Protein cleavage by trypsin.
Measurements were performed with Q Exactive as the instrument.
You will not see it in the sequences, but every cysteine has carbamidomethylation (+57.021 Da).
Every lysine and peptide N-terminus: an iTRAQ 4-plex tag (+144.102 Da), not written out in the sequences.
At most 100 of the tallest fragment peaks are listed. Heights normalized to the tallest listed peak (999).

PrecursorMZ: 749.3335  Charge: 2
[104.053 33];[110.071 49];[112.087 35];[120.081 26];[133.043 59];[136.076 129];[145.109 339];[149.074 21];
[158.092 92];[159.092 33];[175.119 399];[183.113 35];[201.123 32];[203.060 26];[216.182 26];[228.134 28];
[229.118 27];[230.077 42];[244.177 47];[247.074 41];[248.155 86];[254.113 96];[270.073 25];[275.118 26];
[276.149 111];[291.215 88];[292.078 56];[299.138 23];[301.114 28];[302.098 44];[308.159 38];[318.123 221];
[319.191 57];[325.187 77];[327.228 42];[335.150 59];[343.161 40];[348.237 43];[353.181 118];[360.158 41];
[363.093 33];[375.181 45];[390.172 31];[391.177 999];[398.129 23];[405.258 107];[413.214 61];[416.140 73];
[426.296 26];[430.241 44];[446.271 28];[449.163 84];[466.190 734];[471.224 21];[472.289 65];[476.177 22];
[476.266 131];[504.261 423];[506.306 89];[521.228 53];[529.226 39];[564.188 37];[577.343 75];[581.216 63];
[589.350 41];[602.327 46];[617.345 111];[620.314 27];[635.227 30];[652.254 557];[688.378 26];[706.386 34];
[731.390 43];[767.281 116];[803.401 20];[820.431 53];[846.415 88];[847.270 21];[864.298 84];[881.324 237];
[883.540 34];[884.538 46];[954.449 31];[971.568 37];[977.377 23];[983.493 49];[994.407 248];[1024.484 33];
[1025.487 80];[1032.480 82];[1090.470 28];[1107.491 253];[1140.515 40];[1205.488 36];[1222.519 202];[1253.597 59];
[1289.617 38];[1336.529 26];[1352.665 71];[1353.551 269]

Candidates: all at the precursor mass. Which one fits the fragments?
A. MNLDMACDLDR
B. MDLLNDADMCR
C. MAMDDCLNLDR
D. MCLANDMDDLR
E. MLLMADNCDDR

Final answer: B, MDLLNDADMCR. Compare the matched b and y ions: 3 for A, 17 for B, 3 for C, 4 for D and 3 for E.

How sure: very strong
Labelled peaks:
- M immonium, 104.053
- R-NH3 immonium, 112.087
- C(cam) immonium, 133.043
- tag ion, 145.109
- y1-NH3, 158.092
- y1, 175.119
- internal-DL-CO, 201.123
- internal-LN, 228.134
- internal-DL, 229.118
- internal-ND, 230.077
- internal-DM, 247.074
- a1, 248.155
- b1, 276.149
- internal-MC, 292.078
- internal-NDA, 301.114
- internal-DAD, 302.098
- y2-NH3, 318.123
- y2, 335.150
- internal-LND, 343.161
- b2, 391.177
- internal-NDAD, 416.140
- y3-NH3, 449.163
- y3, 466.190
- a3, 476.266
- b3, 504.261
- y4-NH3, 564.188
- y4, 581.216
- a4, 589.350
- b4, 617.345
- y5-NH3, 635.227
- y5, 652.254
- b5, 731.390
- y6, 767.281
- b6, 846.415
- y7-NH3, 864.298
- y7, 881.324
- y8-NH3, 977.377
- y8, 994.407
- b8, 1032.480
- y9-NH3, 1090.470
- y9, 1107.491
- y10-NH3, 1205.488
- y10, 1222.519